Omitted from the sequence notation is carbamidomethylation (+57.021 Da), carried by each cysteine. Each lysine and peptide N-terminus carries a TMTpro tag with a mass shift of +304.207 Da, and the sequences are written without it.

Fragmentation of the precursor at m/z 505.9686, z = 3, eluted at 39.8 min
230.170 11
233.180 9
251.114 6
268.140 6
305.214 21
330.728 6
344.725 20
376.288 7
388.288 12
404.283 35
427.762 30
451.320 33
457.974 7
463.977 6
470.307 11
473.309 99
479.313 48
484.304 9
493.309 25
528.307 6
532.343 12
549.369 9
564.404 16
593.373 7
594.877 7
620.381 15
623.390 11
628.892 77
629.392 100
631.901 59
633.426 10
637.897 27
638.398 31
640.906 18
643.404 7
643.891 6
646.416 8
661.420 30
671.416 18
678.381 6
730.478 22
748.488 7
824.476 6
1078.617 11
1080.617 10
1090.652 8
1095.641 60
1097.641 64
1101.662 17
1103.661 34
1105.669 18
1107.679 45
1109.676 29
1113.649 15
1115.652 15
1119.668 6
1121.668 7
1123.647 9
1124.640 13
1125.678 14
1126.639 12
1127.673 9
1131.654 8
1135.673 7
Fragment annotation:
  451.32 y1 +K
  564.40 y2 +L
  404.28 b1 +V
  532.34 b2 +Q
  344.73 b3²⁺ +R
  633.43 y3-H3PO4
  730.48 y4-H3PO4
  671.42 b3-NH3
  427.76 b5-H3PO4²⁺
  484.30 b6-H3PO4²⁺
  376.29 a1
  473.31 p-H3PO4³⁺
  305.21 cleaved tag
Plausible peptides:
- VQRPS(ph)LK	99%
Modified residues: phosphorylation on S5; Precursor error: +0.6 ppm; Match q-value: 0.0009

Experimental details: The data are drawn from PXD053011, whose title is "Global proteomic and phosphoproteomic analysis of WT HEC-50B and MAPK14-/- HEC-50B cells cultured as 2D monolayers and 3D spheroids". The sample is from Homo sapiens. Experimental condition: strain: HEC-50B; material: cells; time: 12 days culture; extract: phosphopeptides (Fe-NTA enrichment); mixed conditions: wild type and MAPK14 knockout, 2D monolayer and 3D spheroid; fraction: 2. Proteins were subjected to digestion with trypsin. For these measurements the instrument was Orbitrap Exploris 480 and fragmentation was done by HCD.